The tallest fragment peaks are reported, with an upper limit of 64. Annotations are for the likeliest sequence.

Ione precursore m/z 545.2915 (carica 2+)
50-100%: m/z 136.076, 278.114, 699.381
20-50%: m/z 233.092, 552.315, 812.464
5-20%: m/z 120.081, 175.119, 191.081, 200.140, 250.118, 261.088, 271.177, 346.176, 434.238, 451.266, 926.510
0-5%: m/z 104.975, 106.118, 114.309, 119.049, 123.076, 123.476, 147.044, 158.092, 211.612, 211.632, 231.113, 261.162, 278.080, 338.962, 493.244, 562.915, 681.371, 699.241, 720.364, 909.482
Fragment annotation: 175.119 y(1) | 451.266 y(3) | 552.315 y(4) | 699.381 y(5) | 812.464 y(6) | 926.510 y(7) | 278.114 b(2) | 158.092 y(1)-NH3 | 271.177 y(2)-NH3 | 434.238 y(3)-NH3 | 681.371 y(5)-H2O | 909.482 y(7)-NH3 | 261.088 b(2)-NH3 | 250.118 a(2) | 261.162 internal-IF | 120.081 imm F | 136.076 imm Y
Rank 1: YNIFTYLR (confidence 99%)
Precursor mass error: +2.7 ppm
Share of listed intensity explained: 80%
Order taken from the database: Y6-L7

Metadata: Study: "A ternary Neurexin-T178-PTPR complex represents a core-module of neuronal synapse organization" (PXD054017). Species in the dataset: Mus musculus and Rattus norvegicus. Sample conditions: genotype: T178B knockdown (shRNA); treatment: affinity purification with anti-PTPRS; method: Q Exactive HF-X, HCD top25. The digest was prepared with trypsin.